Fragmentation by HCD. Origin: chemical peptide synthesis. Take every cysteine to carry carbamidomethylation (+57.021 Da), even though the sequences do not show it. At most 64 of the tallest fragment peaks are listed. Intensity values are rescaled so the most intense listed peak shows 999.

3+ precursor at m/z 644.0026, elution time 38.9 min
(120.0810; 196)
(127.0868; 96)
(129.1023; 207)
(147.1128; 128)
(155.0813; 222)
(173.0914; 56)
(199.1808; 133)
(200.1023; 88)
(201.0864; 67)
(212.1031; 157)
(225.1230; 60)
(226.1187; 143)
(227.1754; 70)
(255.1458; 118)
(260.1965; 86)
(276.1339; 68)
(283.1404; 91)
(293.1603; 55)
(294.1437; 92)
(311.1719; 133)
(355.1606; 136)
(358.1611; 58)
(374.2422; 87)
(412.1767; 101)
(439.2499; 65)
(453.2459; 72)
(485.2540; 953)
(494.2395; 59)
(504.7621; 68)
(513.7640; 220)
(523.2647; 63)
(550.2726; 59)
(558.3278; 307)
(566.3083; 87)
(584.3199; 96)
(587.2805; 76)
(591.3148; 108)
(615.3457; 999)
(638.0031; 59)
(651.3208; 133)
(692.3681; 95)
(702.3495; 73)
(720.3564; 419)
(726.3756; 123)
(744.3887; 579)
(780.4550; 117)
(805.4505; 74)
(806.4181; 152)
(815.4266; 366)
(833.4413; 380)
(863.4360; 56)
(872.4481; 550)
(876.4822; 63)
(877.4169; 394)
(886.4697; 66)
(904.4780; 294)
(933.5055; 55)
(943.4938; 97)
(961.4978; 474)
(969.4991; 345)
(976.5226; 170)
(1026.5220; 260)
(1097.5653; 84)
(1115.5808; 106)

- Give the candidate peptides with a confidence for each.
  KFSLDELAGPGAEGPSNLK
Confidence: 0.99

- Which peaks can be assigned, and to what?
  147.1128,y1
260.1965,y2
374.2422,y3
558.3278,y5
615.3457,y6
744.3887,y7
815.4266,y8
872.4481,y9
969.4991,y10
485.2540,y10^2
1026.5220,y11
513.7640,y11^2
1097.5653,y12
591.3148,b5
720.3564,b6
833.4413,b7
904.4780,b8
961.4978,b9
1115.5808,b11
129.1023,y1-H2O
726.3756,y7-H2O
504.7621,y11-H2O^2
702.3495,b6-H2O
886.4697,b8-H2O
943.4938,b9-H2O
805.4505,a7
876.4822,a8
933.5055,a9
638.0031,parent-H2O^3
127.0868,internal GP-CO
155.0813,internal GP
173.0914,internal AE-CO
201.0864,internal AE
212.1031,internal GPG
226.1187,internal AGP
283.1404,internal AGPG
355.1606,internal PGAE
358.1611,internal LDE
120.0810,immonium F

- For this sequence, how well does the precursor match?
  The theoretical m/z is 644.0021, which gives an error of +0.8 ppm.

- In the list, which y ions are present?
  y1, y2, y3, y5, y6, y7, y8, y9, y10, y11 and y12.

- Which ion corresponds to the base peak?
  The ion y6 gives the peak at m/z 615.3457; it corresponds to the last 6 residues (GPSNLK), charge 1+.

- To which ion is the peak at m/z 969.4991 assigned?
  The peak at m/z 969.4991 is assigned to y10, which represents the last 10 residues (PGAEGPSNLK), charge 1+.